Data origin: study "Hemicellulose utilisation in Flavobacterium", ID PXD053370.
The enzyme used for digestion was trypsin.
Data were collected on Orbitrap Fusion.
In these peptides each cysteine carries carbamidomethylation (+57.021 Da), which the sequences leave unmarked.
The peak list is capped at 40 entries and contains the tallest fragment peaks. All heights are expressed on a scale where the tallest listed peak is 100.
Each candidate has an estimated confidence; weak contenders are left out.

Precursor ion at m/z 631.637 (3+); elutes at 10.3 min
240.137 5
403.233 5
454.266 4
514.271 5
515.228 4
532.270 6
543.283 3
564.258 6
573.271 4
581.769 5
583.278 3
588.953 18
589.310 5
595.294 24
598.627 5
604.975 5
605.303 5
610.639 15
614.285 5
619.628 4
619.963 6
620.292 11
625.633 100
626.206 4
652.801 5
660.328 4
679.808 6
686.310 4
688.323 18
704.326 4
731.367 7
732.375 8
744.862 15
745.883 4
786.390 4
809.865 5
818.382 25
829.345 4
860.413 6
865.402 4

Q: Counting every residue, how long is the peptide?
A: Peptide length = 17 residues.

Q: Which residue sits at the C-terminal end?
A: Lysine, i.e. K.

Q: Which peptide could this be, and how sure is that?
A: EKM[+15.9949]IADSKNEAQEAGQK - almost certain

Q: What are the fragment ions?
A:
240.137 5 b2-H2O+
403.233 5 y4+
454.266 4 b4-CH4SO+
514.271 5 y5-H2O+
515.228 4 ?
532.270 6 y5+
543.283 3 ?
564.258 6 ?
573.271 4 b10-NH3++
581.769 5 b10++
583.278 3 ?
588.953 18 ?
589.310 5 b5+
595.294 24 y11++
598.627 5 ?
604.975 5 ?
605.303 5 ?
610.639 15 ?
614.285 5 ?
619.628 4 ?
619.963 6 ?
620.292 11 ?
625.633 100 parent-H2O+++
626.206 4 ?
652.801 5 y12++
660.328 4 y6+
679.808 6 y13-NH3++
686.310 4 b6-H2O+
688.323 18 y13++
704.326 4 b6+
731.367 7 y7+
732.375 8 ?
744.862 15 y14++
745.883 4 ?
786.390 4 ?
809.865 5 b15++
818.382 25 y15++
829.345 4 ?
860.413 6 y8+
865.402 4 b16-NH3++

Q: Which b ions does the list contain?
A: b5, b6, b10 and b15.

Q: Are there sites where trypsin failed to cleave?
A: 2, C-terminal to K2 and K8.